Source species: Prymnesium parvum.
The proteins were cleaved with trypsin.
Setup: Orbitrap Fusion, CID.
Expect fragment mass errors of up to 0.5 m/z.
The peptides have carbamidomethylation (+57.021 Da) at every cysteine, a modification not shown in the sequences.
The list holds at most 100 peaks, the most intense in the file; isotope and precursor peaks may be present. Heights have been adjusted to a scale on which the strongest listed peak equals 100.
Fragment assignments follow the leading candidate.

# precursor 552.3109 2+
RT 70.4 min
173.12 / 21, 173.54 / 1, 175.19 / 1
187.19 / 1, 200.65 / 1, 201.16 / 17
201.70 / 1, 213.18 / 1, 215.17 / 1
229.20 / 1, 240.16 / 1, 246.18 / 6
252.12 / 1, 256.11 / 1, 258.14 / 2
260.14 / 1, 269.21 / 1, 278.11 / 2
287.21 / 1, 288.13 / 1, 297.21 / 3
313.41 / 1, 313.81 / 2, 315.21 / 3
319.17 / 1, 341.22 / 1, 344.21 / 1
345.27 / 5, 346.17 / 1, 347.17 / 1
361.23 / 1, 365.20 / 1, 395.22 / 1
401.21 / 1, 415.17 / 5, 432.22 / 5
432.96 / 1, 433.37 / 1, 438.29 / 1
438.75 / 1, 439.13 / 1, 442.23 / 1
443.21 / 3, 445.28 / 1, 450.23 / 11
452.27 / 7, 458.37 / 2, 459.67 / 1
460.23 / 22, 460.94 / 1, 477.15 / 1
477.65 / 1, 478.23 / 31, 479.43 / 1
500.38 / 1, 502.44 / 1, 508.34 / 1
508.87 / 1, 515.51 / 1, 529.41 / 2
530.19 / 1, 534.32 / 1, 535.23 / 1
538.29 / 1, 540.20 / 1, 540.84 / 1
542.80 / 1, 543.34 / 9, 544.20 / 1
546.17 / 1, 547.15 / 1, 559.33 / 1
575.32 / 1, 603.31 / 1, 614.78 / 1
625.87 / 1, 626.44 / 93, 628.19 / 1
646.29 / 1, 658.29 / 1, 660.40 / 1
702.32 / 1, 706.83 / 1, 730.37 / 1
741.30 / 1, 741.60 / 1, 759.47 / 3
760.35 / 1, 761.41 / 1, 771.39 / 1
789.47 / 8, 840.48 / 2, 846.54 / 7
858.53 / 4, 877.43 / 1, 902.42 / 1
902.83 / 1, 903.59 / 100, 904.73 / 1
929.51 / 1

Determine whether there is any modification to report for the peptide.
No, none to report.

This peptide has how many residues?
10 residues in total.

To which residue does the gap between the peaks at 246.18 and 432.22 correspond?
The spacing of 186.04 matches tryptophan (W), whose residue mass is 186.08.

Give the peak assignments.
246.18 = y2 +AR | 432.22 = y3 +W | 846.54 = y7 | 903.59 = y8 +G | 452.27 = y8++ | 201.16 = b2 +IS | 258.14 = b3 +G | 458.37 = b5 +TV | 858.53 = b8 +TIW | 415.17 = y3-NH3 | 173.12 = a2 | 543.34 = p-H2O++ | 904.73 = y8 iso1

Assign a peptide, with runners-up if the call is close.
ISGTVTIWAR
Assignment confidence: 99%

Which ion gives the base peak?
The peak at m/z 903.59 is y8: the last 8 residues (GTVTIWAR), charge 1+.

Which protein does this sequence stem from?
Uncharacterized protein (AB1Y20_021572, A0AB34JJ21), residues 485 to 494.

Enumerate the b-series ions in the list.
b2, b3, b5 and b8.

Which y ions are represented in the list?
y2, y3, y7 and y8.